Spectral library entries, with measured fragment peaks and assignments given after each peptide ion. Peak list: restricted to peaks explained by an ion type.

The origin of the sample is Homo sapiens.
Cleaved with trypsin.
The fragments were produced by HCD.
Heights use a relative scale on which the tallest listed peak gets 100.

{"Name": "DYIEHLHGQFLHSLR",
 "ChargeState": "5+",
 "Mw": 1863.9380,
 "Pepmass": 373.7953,
 "mz": [110.071,120.081,136.075,175.119,215.139,223.156,243.134,249.097,251.102,251.150,256.651,261.088,267.108,288.204,313.192,380.193,386.725,403.227,448.914,479.266,491.927,512.292,529.622,547.796,604.335,625.379,772.444],
 "height": [79,27,100,18,12,9,6,11,70,17,31,7,23,11,12,17,9,10,48,25,73,50,16,42,20,14,9],
 "annotation": ["immonium H","immonium F","immonium Y","y1","int(IE-CO)","int(HL-CO)","int(IE)","int(EH-H2O)","a2","int(HL)","y4 2+","b2-H2O","int(EH)","y2","y5 2+","int(IEH)","y6 2+","y10 3+","y11 3+","y8 2+","y12 3+","y4","y13 3+","y9 2+","y10 2+","y5","y6"]}
ID confidence: confident, 99%

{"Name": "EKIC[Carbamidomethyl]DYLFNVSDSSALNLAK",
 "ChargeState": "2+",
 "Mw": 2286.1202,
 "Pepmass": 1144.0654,
 "mz": [129.102,136.075,147.112,218.149,240.133,258.144,331.232,353.219,371.227,389.146,392.181,439.128,445.275,513.251,531.258,552.212,558.360,628.276,629.395,646.286,791.338,803.455,809.345,904.418,918.485,922.432,988.483,1005.514,1069.502,1104.584,1135.057,1135.556,1218.626,1282.601,1365.703,1478.775,1641.838,1642.846,1756.854,1916.890],
 "height": [35,13,14,27,40,15,19,10,45,10,12,16,37,10,14,11,14,13,12,35,17,40,17,16,17,30,12,100,27,30,40,80,59,24,70,41,20,27,15,18],
 "annotation": ["y1-H2O","immonium Y","y1","y2","b2-H2O","b2","y3","b3-H2O","b3","int(IC[Carbamidomethyl]D)","int(DYL)","int(C[Carbamidomethyl]DY)","y4","b4-H2O","b4","int(IC[Carbamidomethyl]DY)","y5","b5-H2O","y6","b5","b6-H2O","y8","b6","b7-H2O","y9","b7","y10-NH3","y10","b8","y11","parent-H2O 2+","parent-NH3 2+","y12","b10","y13","y14","y15","y15 iso1","y16","y17"]}
ID confidence: confident, 99%

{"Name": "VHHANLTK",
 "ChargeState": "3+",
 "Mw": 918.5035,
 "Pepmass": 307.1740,
 "mz": [110.071,129.102,130.086,147.113,186.087,187.600,209.104,230.149,237.134,247.130,248.160,274.151,275.125,280.140,301.501,323.146,342.195,346.161,356.182,361.244,374.194,387.207,401.720,402.211,410.724,436.231,445.231,458.262,460.205,475.287,546.323,559.272,666.356,672.358,683.382],
 "height": [100,67,45,53,8,13,14,15,34,12,59,12,52,34,8,15,46,7,24,21,51,7,10,18,93,15,9,12,30,18,35,28,8,9,39],
 "annotation": ["immonium H","y1-H2O","y1-NH3","y1","int(AN)","b3 2+","int(HA)","y2-H2O","b2","int(HH-CO)","y2","y7 3+","int(HH)","b5 2+","parent-NH3 3+","int(HAN)","y6 2+","int(HHA)","b3-H2O","y3","b3","b7 2+","y7-H2O 2+","y7-NH3 2+","y7 2+","int(HANL)","b4","y4-NH3","int(HHAN)","y4","y5","b5","y6-NH3","b6","y6"]}
ID confidence: confident, 99%

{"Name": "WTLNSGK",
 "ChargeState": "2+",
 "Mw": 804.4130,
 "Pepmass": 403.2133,
 "mz": [129.102,130.086,147.113,159.092,204.134,260.140,273.157,288.135,291.166,387.199,388.182,394.701,405.209,518.293,601.334,602.319,619.341],
 "height": [25,9,20,100,22,5,4,4,38,5,12,8,44,28,4,4,35],
 "annotation": ["y1-H2O","y1-NH3","y1","immonium W","y2","a2","y3-H2O","b2","y3","y4-H2O","y4-NH3","parent-NH3 2+","y4","y5","y6-H2O","y6-NH3","y6"]}
ID confidence: confident, 99%